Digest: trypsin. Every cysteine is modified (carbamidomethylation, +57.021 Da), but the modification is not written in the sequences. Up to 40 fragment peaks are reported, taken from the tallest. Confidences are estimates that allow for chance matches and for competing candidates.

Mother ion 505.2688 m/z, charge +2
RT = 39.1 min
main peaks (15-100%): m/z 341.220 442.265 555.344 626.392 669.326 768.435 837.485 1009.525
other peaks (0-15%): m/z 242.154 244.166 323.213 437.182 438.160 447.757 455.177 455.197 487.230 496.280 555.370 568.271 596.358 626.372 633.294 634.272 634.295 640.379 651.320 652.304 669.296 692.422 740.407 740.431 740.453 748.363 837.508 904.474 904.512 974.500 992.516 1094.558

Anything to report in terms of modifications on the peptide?
The answer is no.

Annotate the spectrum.
m/z 244.166: y2 +PK
m/z 341.220: y3 +P
m/z 442.265: y4 +T
m/z 555.344: y5 +L
m/z 626.392: y6 +A
m/z 740.431: y7 +N
m/z 837.485: y8 +P
m/z 447.757: y9²⁺ +G
m/z 455.197: b5
m/z 568.271: b6 +L
m/z 669.326: b7 +T
m/z 437.182: b5-H2O
m/z 438.160: b5-NH3
m/z 651.320: b7-H2O
m/z 652.304: b7-NH3
m/z 748.363: b8-H2O

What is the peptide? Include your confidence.
  DGPNALTPPK (0.99)

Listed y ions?
y2, y3, y4, y5, y6, y7, y8 and y9.